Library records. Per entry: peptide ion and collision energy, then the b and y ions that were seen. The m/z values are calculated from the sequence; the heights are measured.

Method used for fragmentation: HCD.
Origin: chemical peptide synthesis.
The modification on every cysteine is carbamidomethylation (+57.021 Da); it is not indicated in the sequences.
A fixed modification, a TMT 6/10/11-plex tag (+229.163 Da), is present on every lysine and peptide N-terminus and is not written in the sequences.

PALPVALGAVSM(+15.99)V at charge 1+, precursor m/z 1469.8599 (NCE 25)
398.260 15 b2
511.344 62 b3
707.465 37 b5
778.502 43 b6
891.586 78 b7
948.608 22 b8
959.523 27 y10
1019.645 43 b9
1072.607 10 y11
1118.714 100 b10
1205.745 29 b11

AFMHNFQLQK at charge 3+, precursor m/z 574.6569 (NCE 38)
301.207 8 b1
358.691 51 b4^2+
376.276 49 y1
415.713 100 b5^2+
448.276 33 b2
489.247 37 b6^2+
504.334 45 y2
553.276 13 b7^2+
579.316 88 b3
617.418 43 y3
716.375 16 b4
745.477 14 y4
830.418 5 b5
892.545 10 y5
977.486 1 b6
1006.588 3 y6

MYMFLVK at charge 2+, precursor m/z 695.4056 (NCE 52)
361.211 100 b1
376.276 28 y1
475.344 10 y2
524.274 62 b2
588.428 3 y3
655.315 28 b3
735.497 1 y4
802.383 8 b4

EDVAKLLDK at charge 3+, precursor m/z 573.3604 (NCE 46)
359.213 23 b1
376.276 66 y1
474.240 100 b2
491.303 20 y2
501.305 15 b5^2+
537.868 2 y5^2+
557.847 5 b6^2+
573.308 29 b3
604.387 20 y3
614.389 4 b7^2+
622.921 6 y7^2+
644.345 33 b4
671.903 7 b8^2+
680.434 1 y8^2+
717.471 17 y4
1001.603 2 b5
1145.766 1 y6

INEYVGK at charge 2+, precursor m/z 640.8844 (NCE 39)
343.254 62 b1
376.276 48 y1
433.297 100 y2
457.297 33 b2
532.366 54 y3
586.340 77 b3
695.429 38 y4
749.403 54 b4
824.472 17 y5
848.472 33 b5
905.493 9 b6
938.514 50 y6

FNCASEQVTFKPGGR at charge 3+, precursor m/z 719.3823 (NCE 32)
175.119 22 y1
232.140 3 y2
372.240 12 y5^2+
377.239 26 b1
386.215 100 y4
445.774 12 y6^2+
491.282 15 b2
496.298 30 y7^2+
545.832 17 y8^2+
609.861 49 y9^2+
651.312 15 b3
674.383 10 y10^2+
717.899 15 y11^2+
722.349 30 b4
743.473 15 y5
809.381 22 b5
885.966 76 b11^2+
890.454 24 y14^2+
938.424 34 b6
991.589 35 y7
1066.483 24 b7
1165.551 5 b8

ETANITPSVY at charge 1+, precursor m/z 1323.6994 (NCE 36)
182.081 1 y1
281.150 2 y2
359.213 24 b1
460.260 25 b2
465.234 2 y4
531.298 30 b3
645.341 100 b4
758.425 23 b5
859.472 9 b6
1043.557 1 b8

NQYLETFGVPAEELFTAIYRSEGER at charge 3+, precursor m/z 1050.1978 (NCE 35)
175.119 69 y1
344.213 39 b1
361.183 49 y3
472.272 48 b2
577.258 16 y5
635.335 70 b3
721.375 46 y12^2+
748.419 48 b4
785.897 31 y13^2+
877.462 78 b5
934.463 85 y16^2+
978.509 48 b6
1012.508 42 y18^2+
1086.042 34 y19^2+
1125.578 31 b7
1136.566 52 y20^2+
1182.599 100 b8
1201.087 44 y21^2+
1257.629 30 y22^2+
1281.668 85 b9
1339.161 38 y23^2+
1403.190 16 y24^2+
1487.737 18 b24^2+

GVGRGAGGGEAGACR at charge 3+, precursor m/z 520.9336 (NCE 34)
175.119 56 y1
267.626 6 y5^2+
300.195 40 b4^2+
328.706 5 b5^2+
335.150 7 y2
364.224 5 b6^2+
386.260 8 b2
389.169 6 y8^2+
406.187 4 y3
463.208 35 y4
514.278 72 b10^2+
534.245 66 y5
549.796 22 b11^2+
578.307 67 b12^2+
588.270 7 y13^2+
613.826 100 b13^2+
663.288 6 y6
693.841 48 b14^2+
720.309 11 y7
777.331 15 y8
834.352 23 y9
962.411 16 y11

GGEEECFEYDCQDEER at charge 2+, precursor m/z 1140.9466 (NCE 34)
175.119 38 y1
287.192 9 b1
304.162 27 y2
344.213 8 b2
433.204 65 y3
473.256 16 b3
548.231 7 y4
602.298 21 b4
731.341 32 b5
836.320 100 y6
891.372 23 b6
951.347 11 y7
1038.440 12 b7
1114.411 11 y8
1167.483 29 b8
1445.573 22 b10

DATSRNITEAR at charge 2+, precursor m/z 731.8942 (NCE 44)
175.119 71 y1
246.156 100 y2
345.197 41 b1
375.199 4 y3
380.711 5 b5^2+
416.234 19 b2
437.733 3 b6^2+
476.246 9 y4
517.282 14 b3
559.799 31 y10^2+
589.330 7 y5
604.314 11 b4
609.320 9 b9^2+
644.838 6 b10^2+
703.373 11 y6
760.415 4 b5
874.458 5 b6
1217.632 7 b9

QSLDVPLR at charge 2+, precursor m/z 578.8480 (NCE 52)
175.119 100 y1
288.203 5 y2
358.229 36 b1
385.256 25 y3
400.237 2 y7^2+
445.261 31 b2
484.324 44 y4
558.345 12 b3
599.351 1 y5
673.372 76 b4
772.440 2 b5
799.467 1 y7

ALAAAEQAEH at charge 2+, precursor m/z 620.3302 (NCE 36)
156.077 100 y1
285.119 14 y2
301.207 17 b1
356.156 10 y3
414.291 14 b2
484.215 2 y4
485.328 26 b3
556.366 38 b4
613.258 1 y5
627.403 43 b5
684.295 1 y6
756.445 47 b6
884.504 23 b7
955.541 16 b8
1084.584 21 b9

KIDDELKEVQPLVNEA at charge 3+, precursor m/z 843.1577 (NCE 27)
219.098 3 y2
333.140 16 y3
408.273 11 b3^2+
432.209 5 y4
465.787 12 b4^2+
530.308 3 b5^2+
586.850 2 b6^2+
642.346 29 y6
765.479 6 b7^2+
815.539 2 b3
830.000 11 b8^2+
879.534 30 b9^2+
930.566 3 b4
943.564 100 b10^2+
992.090 2 b11^2+
1048.632 29 b12^2+
1098.166 35 b13^2+
1155.188 8 b14^2+